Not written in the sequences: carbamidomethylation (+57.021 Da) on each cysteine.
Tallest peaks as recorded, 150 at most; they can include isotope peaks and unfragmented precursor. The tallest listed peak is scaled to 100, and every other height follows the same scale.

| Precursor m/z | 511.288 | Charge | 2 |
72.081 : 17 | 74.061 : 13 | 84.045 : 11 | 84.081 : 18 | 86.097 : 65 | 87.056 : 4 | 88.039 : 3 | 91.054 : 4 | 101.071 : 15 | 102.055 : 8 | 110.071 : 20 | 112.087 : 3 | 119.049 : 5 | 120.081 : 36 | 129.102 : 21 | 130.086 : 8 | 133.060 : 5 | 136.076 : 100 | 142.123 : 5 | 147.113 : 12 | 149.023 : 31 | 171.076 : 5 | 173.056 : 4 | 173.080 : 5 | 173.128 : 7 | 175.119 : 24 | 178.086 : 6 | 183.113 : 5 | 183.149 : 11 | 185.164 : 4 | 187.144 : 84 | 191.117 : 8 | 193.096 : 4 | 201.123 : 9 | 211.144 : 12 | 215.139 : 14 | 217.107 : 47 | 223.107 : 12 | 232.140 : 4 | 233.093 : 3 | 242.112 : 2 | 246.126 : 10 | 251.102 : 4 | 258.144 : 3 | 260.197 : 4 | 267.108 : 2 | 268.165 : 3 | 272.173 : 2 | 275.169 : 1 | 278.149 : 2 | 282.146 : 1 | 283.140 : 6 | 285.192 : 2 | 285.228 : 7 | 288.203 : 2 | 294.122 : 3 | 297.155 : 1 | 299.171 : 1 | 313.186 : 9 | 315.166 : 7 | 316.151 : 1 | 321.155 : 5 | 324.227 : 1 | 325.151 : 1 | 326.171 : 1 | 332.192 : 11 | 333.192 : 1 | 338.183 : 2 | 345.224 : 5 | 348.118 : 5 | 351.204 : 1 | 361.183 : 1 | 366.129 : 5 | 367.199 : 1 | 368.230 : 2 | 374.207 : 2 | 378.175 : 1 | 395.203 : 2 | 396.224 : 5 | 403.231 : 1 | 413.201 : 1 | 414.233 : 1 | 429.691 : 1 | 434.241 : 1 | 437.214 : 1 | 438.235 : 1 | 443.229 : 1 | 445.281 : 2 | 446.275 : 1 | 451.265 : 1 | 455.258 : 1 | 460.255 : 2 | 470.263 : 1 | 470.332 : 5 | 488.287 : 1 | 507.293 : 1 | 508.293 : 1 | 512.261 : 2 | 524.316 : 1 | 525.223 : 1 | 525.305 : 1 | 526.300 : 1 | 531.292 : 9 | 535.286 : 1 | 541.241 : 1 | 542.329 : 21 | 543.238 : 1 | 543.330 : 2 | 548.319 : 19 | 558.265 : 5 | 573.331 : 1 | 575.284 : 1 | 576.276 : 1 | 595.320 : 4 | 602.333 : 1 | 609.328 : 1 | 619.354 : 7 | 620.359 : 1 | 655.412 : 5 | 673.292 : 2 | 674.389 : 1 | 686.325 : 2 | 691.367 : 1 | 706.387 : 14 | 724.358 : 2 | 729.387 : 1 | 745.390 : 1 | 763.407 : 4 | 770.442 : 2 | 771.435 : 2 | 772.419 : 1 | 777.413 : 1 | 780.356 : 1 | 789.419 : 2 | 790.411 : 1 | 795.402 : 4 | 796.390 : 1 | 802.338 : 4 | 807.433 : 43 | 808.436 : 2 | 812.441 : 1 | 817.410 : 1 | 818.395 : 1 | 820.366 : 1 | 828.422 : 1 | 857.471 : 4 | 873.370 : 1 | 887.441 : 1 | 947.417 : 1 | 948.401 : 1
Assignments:
175.12 → y1
338.18 → y2
451.27 → y3
548.32 → y4
619.35 → y5
706.39 → y6
807.43 → y7
215.14 → b2
321.16 → y2-17
434.24 → y3-17
531.29 → y4-17
602.33 → y5-17
789.42 → y7-18
790.41 → y7-17
74.06 → a1
187.14 → a2
183.15 → internal PL-28
211.14 → internal PL
374.21 → internal PLY
86.10 → L/I immonium
112.09 → R-17 immonium
136.08 → Y immonium
620.36 → y5 M+1
808.44 → y7 M+1
Suggested sequence: TITSAPLYR
Match probability: 0.99
Monoisotopic mass: 1020.5604 Da
Share of listed intensity explained: 44%
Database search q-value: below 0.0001
Measured neutral mass: 1020.561 Da
Probably co-isolated: YSDLPLGQK/2 at m/z 510.77, with y1 147.11, b2 251.10, y2 275.17, y3 332.19, b3 366.13, y5 542.33, y6 655.41, y7 770.44, y8 857.47

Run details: This one is from Schistosoma mansoni. Enzyme: trypsin.